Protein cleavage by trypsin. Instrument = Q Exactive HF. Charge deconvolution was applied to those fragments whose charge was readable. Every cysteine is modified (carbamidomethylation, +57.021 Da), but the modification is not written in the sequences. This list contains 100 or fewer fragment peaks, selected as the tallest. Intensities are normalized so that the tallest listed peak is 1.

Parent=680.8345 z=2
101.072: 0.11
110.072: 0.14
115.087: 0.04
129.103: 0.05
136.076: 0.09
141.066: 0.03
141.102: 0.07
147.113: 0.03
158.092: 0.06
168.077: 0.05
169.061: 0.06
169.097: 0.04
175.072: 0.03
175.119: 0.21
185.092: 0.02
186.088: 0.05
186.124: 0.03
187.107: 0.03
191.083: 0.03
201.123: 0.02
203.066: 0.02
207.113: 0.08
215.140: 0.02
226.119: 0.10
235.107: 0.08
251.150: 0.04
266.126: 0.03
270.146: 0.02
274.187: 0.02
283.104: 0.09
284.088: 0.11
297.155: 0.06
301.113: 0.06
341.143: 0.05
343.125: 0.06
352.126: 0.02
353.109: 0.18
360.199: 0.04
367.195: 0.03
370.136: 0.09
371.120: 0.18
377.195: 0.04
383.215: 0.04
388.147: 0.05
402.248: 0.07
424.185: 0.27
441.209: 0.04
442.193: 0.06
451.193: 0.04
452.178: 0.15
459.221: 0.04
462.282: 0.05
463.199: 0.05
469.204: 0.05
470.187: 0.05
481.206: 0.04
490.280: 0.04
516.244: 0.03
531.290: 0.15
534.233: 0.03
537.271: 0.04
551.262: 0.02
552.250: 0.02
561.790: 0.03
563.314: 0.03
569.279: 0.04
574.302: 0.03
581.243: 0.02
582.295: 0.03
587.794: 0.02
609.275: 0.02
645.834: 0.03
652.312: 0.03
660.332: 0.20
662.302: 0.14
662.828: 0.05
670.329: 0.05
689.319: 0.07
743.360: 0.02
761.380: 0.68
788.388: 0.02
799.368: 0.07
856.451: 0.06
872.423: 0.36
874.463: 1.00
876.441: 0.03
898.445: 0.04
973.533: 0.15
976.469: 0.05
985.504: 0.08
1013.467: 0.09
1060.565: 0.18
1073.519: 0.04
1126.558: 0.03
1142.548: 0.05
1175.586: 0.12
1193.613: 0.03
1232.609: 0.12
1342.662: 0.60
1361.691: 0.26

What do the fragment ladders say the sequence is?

The uncharged mass of the precursor at m/z 680.8345 (2+) is 1359.654 Da.

y series, read from the C-terminus, starting from water plus a proton (19.018):
y1 175.119: +156.101 = R
y2 274.187: +99.068 = V
y3 402.248: +128.061 = Q
y4 531.290: +129.042 = E
y5 660.332: +129.042 = E
y6 761.380: +101.048 = T
y7 874.463: +113.083 = L/I
y8 973.533: +99.070 = V
y9 1060.565: +87.032 = S
y10 1175.586: +115.021 = D
y11 1232.609: +57.023 = G
Going from the last y ion to the whole peptide (MH+): 128.05 = Q

b series, N-terminal end first, starting from the mass of a proton (1.007):
b2 186.088: +185.081 = a gap consistent with A + N, or G + Q
b3 301.113: +115.025 = D
b4 388.147: +87.034 = S

It matches QGDSVLTEEQVR, which is 1359.663 Da by calculation. These steps cannot tell L from I.

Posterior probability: 0.90
Annotated peaks:
874.463 y7
761.380 y6
175.119 y1
660.332 y5
1060.565 y9
371.120 b4-17
973.533 y8
531.290 y4
1175.586 y10
1232.609 y11
101.072 a1
284.088 b3-17
370.136 b4-18
283.104 b3-18
402.248 y3
169.061 b2-17
158.092 a2
856.451 y7-18
301.113 b3
186.088 b2
469.204 b5-18
470.187 b5-17
168.077 b2-18
388.147 b4
169.097 int SV-18
175.072 int DS-28
187.107 int SV
274.187 y2
215.140 int LT
203.066 int DS